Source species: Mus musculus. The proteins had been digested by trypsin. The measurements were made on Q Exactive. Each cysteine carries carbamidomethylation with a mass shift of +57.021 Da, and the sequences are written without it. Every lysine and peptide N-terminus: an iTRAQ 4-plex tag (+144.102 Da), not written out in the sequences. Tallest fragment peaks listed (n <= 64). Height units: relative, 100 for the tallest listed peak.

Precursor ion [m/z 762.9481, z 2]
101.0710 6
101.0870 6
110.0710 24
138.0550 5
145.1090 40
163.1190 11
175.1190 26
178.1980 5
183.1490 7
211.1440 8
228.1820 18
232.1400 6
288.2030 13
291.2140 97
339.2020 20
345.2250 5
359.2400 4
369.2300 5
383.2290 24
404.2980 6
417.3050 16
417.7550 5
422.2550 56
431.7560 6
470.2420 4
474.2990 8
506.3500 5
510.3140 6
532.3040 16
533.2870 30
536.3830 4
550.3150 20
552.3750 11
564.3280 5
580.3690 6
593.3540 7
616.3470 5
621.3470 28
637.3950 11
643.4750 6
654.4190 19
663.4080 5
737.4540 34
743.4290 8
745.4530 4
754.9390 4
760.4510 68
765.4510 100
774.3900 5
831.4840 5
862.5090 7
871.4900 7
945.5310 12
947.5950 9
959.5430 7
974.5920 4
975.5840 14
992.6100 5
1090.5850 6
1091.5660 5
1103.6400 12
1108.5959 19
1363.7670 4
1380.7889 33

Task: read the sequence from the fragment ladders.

The precursor has m/z 762.9481 and charge 2+, which gives a neutral mass of 1523.882 Da.

y ions, from the C-terminus, starting at water plus a proton (19.018):
y1 291.2140: +272.1962 = K(+144.10)
y2 422.2550: +131.0410 = M
y3 550.3150: +128.0600 = Q
y5 760.4510: +210.1360 = a gap that could be L/I + P
y7 945.5310: +185.0800 = a gap that could be A + N, or G + Q
y8 1108.5959: +163.0649 = Y
Last y ion to MH+: 416.29 = K(+144.10) with the terminal +144.10

With a proton (1.007) as the starting point, the b ladder from the N-terminus reads:
b1 417.3050: +416.2977 = K(+144.10) with the terminal +144.10
b2 580.3690: +163.0640 = Y
b3 637.3950: +57.0260 = G
b4 765.4510: +128.0560 = Q
b5 862.5090: +97.0580 = P
b6 975.5840: +113.0750 = L/I
b7 1103.6400: +128.0560 = Q
How far from the last b ion to MH+ minus water? 403.24 = a gap that could be K(+144.10) + M

The matching peptide is KYGQPIQMK; 1523.886 Da is its calculated mass. The steps do not tell L from I, so the letters chosen there are not shown by the ladders.

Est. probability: 99%
Assignments: [(291.21, "y(1)"), (422.26, "y(2)"), (550.32, "y(3)"), (760.45, "y(5)"), (945.53, "y(7)"), (1108.60, "y(8)"), (417.31, "b(1)"), (580.37, "b(2)"), (637.40, "b(3)"), (765.45, "b(4)"), (383.23, "b(4)²⁺"), (862.51, "b(5)"), (431.76, "b(5)²⁺"), (975.58, "b(6)"), (1103.64, "b(7)"), (532.30, "y(3)-H2O"), (533.29, "y(3)-NH3"), (743.43, "y(5)-NH3"), (871.49, "y(6)-NH3"), (1091.57, "y(8)-NH3"), (552.38, "a(2)"), (737.45, "a(4)"), (947.60, "a(6)"), (183.15, "internal-PI-CO"), (211.14, "internal-PI"), (339.20, "internal-QPI"), (470.24, "internal-PIQM"), (101.07, "Q immonium"), (145.11, "intact tag")]